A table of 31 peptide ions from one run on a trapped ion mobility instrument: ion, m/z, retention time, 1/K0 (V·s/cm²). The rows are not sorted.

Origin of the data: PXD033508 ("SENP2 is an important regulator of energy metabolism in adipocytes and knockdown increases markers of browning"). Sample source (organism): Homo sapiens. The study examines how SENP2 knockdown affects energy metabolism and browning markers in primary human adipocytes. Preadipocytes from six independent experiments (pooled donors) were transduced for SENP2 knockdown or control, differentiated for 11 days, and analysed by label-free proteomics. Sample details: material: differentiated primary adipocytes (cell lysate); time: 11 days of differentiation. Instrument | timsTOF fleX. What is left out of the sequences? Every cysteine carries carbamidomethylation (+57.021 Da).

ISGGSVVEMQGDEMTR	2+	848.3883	23.6	1.026
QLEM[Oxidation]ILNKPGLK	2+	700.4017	21.0	1.001
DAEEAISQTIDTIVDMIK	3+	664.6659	82.0	0.876
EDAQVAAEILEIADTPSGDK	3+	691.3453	63.0	0.922
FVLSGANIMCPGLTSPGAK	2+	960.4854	50.9	1.110
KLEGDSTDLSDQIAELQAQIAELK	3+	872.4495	78.0	0.946
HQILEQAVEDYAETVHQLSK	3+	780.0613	60.9	0.968
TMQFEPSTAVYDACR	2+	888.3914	34.2	1.058
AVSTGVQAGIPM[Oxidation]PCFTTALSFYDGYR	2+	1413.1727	70.3	1.359
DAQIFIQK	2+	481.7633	19.5	0.794
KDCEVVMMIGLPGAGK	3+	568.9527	44.3	0.834
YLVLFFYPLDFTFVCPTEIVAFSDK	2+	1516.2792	81.3	1.438
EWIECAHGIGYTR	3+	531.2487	26.6	0.810
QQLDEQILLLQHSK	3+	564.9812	37.0	0.840
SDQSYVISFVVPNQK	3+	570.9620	49.5	0.840
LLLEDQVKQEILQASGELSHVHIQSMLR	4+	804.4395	78.7	0.992
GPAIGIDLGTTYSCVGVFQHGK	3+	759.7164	50.1	0.970
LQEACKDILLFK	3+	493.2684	36.9	0.793
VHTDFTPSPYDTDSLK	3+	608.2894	24.6	0.820
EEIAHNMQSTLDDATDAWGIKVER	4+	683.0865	50.5	0.882
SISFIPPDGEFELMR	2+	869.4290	66.3	1.052
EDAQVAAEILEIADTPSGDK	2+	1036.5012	62.9	1.187
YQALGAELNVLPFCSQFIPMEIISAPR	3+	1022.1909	80.1	1.035
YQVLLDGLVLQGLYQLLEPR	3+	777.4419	81.2	0.978
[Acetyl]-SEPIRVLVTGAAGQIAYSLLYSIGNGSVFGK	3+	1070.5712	81.8	1.210
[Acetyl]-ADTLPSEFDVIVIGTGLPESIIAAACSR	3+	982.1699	81.5	1.201
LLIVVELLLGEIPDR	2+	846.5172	81.2	1.072
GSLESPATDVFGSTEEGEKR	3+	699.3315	28.5	0.919
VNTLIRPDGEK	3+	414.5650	7.0	0.757
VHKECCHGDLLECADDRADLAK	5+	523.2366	13.3	0.832
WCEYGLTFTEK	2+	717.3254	43.3	0.958